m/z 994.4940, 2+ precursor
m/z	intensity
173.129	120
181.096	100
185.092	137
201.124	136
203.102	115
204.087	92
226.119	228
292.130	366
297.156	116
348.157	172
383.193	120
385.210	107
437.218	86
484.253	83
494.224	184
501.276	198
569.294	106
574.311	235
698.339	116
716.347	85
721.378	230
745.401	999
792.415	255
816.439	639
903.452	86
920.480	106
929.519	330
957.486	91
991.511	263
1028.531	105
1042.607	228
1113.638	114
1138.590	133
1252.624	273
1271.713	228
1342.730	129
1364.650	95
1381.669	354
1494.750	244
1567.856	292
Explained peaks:
* 292.13 = int. FGS
* 1381.67 = y12
* 1252.62 = y11
* 991.51 = y9
* 792.42 = y7
* 1494.75 = y13
* 574.31 = y5
* 721.38 = y6
* 494.22 = b4
* 348.16 = b3-H2O
* 185.09 = b2-H2O
* 1138.59 = y10
* 203.10 = b2
* 920.48 = y8
* 1364.65 = y12-NH3
* 903.45 = y8-NH3
Call: TTYQIENFAQAFGSQFK(+8.01) - 90%
Elemental formula: C85[13C]6H130N20[15N]2O28
Precursor error: +8.4 ppm
Matched intensity: 40%
Bonds covered: 10 of 16
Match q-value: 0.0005
Species: Homo sapiens
Measured neutral mass: 1986.973 Da

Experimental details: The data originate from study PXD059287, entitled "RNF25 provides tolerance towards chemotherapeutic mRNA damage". The sample analysed here came from Homo sapiens. Conditions of this sample: strain: HAP1; material: cells; dose: 5 µM; time: 4 hours; extract: diGly (ubiquitin remnant) peptide enrichment. Proteins were cut into peptides with trypsin. Fragment spectra were generated by HCD and measured on Q Exactive Plus.